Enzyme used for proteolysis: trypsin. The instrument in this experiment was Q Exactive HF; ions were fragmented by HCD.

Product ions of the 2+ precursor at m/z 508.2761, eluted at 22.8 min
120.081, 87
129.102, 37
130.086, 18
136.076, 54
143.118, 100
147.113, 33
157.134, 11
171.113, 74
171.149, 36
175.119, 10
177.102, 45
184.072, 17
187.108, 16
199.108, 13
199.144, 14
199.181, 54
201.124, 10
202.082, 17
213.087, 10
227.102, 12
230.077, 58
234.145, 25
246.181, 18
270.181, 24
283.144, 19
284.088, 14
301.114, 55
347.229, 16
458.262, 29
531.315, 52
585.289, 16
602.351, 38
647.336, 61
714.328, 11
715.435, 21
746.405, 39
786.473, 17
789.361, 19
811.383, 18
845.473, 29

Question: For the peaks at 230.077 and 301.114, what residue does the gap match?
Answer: Measured gap 71.037 versus residue mass 71.037: a match to alanine (A).

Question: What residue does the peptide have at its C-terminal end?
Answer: K, lysine.

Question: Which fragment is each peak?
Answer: 147.113 y1; 234.145 y2; 347.229 y3; 531.315 y5; 602.351 y6; 715.435 y7; 786.473 y8; 230.077 b2; 301.114 b3; 129.102 y1-H2O; 130.086 y1-NH3; 284.088 b3-NH3; 202.082 a2

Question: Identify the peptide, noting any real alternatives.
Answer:
#1 NDALAPSISK (firm, 99%)

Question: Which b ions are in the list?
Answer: b2 and b3.

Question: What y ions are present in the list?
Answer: y1, y2, y3, y5, y6, y7 and y8.

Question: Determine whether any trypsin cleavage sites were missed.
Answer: Count: 0.

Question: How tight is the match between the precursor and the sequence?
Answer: +3.0 ppm, based on a calculated m/z of 508.2746.